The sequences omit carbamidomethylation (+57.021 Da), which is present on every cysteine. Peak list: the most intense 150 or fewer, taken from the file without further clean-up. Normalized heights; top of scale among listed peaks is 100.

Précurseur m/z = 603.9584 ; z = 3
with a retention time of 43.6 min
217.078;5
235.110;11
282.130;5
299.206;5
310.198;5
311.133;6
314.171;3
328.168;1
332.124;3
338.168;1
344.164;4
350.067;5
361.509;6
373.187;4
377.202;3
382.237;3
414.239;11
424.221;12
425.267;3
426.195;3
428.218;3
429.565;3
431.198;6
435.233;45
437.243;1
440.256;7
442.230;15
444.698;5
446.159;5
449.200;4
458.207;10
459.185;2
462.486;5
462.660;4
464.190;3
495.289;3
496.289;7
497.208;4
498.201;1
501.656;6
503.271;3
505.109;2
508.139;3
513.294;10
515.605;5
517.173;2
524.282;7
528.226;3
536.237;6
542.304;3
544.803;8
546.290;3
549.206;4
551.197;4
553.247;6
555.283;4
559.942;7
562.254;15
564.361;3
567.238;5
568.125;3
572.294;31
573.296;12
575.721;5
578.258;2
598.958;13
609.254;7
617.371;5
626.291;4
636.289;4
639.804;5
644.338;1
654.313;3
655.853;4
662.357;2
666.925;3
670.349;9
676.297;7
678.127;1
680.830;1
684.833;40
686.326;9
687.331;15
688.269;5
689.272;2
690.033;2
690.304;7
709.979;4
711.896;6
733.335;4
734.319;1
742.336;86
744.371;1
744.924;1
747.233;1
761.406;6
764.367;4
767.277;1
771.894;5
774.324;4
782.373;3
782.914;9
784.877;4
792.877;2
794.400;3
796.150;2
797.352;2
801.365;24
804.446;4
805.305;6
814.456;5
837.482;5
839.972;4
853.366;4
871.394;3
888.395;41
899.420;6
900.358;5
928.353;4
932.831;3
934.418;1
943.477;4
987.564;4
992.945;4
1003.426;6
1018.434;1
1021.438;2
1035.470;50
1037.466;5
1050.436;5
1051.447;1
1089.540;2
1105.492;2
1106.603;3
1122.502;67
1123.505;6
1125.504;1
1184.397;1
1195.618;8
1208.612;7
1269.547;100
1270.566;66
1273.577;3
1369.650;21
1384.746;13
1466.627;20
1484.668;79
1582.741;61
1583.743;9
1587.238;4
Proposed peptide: GGIVDVFSFSNDHPYR [high]
Modifications: none | Calculated mass: 1808.8482 Da | Error: +2.9 ppm | Bond coverage: 11 of 15 | Precursor neutral mass: 1808.853 Da | Order not fixed by the main ion series: G1-I3, P14-R16
Ion assignments: 235.110 -> internal FS, 314.171 -> internal VDV, 344.164 -> y5^2+, 424.221 -> b5-H2O, 435.233 -> y3, 442.230 -> b5, 444.698 -> y7^2+, 449.200 -> internal DVFS, 464.190 -> internal NDHP, 553.247 -> y9-NH3^2+, 572.294 -> y4, 573.296 -> y4 M+1, 626.291 -> y10-H2O^2+, 670.349 -> b7-H2O, 676.297 -> y11-NH3^2+, 684.833 -> y11^2+, 687.331 -> y5, 733.335 -> y12-H2O^2+, 742.336 -> y12^2+, 801.365 -> y6, 888.395 -> y7, 1018.434 -> y8-NH3, 1035.470 -> y8, 1105.492 -> y9-NH3, 1122.502 -> y9, 1123.505 -> y9 M+1, 1269.547 -> y10, 1466.627 -> y12-NH3, 1582.741 -> y13, 1583.743 -> y13 M+1

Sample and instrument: The sample derives from Flavobacterium johnsoniae. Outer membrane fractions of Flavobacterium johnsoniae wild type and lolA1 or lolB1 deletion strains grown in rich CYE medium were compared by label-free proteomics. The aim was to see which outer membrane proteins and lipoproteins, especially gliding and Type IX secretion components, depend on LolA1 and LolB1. Digestion enzyme: trypsin. The instrument in this experiment was timsTOF Pro.